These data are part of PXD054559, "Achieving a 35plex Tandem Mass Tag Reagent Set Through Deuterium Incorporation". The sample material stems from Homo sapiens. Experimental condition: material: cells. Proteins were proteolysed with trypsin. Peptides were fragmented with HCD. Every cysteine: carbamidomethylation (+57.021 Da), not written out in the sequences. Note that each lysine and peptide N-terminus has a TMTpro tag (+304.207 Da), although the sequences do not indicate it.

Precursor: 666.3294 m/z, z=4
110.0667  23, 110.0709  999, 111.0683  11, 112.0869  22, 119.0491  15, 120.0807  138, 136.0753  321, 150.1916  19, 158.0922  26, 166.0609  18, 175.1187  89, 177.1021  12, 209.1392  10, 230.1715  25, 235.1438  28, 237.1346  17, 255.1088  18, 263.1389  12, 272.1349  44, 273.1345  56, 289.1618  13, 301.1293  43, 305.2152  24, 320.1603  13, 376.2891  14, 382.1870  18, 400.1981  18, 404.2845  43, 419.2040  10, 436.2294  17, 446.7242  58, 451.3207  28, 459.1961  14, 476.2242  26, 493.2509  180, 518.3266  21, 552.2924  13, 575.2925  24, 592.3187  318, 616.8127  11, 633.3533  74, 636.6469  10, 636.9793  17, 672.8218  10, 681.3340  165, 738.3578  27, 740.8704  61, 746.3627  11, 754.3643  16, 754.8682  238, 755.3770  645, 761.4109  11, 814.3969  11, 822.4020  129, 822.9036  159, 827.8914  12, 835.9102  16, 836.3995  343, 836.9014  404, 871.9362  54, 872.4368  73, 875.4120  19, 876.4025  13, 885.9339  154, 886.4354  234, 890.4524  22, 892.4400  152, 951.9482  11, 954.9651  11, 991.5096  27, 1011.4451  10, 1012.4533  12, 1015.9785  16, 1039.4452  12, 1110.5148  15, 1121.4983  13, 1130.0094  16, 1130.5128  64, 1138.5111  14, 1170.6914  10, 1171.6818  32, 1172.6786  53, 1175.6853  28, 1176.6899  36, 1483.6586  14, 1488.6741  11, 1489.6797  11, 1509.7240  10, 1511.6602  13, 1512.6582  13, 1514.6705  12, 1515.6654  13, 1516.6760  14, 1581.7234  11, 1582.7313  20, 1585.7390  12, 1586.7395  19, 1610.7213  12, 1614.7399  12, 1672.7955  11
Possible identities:
#1 VNDQEGREEFYVHYVGFNR 0.99
Elemental formula: C113[13C]7H173N31[15N]2O36
Calculated mass: 2661.2897 Da
Intensity explained: 81%
Cleavages seen: 17 of 18
Species: Homo sapiens
Measured neutral mass: 2661.288 Da
Order taken from the database: G6-R7
Ion assignments: 175.1187 [y1] | 289.1618 [y2] | 436.2294 [y3] | 493.2509 [y4] | 592.3187 [y5] | 755.3770 [y6] | 892.4400 [y7] | 446.7242 [y7++] | 991.5096 [y8] | 1130.0094 [y18++] | 404.2845 [b1] | 518.3266 [b2] | 633.3533 [b3] | 761.4109 [b4] | 890.4524 [b5] | 552.2924 [b7++] | 616.8127 [b8++] | 681.3340 [b9++] | 754.8682 [b10++] | 836.3995 [b11++] | 885.9339 [b12++] | 636.6469 [b13+++] | 158.0922 [y1-NH3] | 272.1349 [y2-NH3] | 419.2040 [y3-NH3] | 476.2242 [y4-NH3] | 575.2925 [y5-NH3] | 738.3578 [y6-NH3] | 875.4120 [y7-NH3] | 1121.4983 [y18-NH3++] | 872.4368 [b5-H2O] | 672.8218 [b9-NH3++] | 827.8914 [b11-NH3++] | 376.2891 [a1] | 209.1392 [internal VH-CO] | 235.1438 [internal YV-CO] | 237.1346 [internal VH] | 263.1389 [internal YV] | 273.1345 [internal HY-CO] | 301.1293 [internal HY] | 320.1603 [internal YVG] | 400.1981 [internal YVH] | 110.0709 [Imm-H] | 112.0869 [Imm-R-NH3] | 120.0807 [Imm-F] | 136.0753 [Imm-Y] | 305.2152 [tag ion] | 636.9793 [b13+++ isotope] | 836.9014 [b11++ isotope] | 886.4354 [b12++ isotope]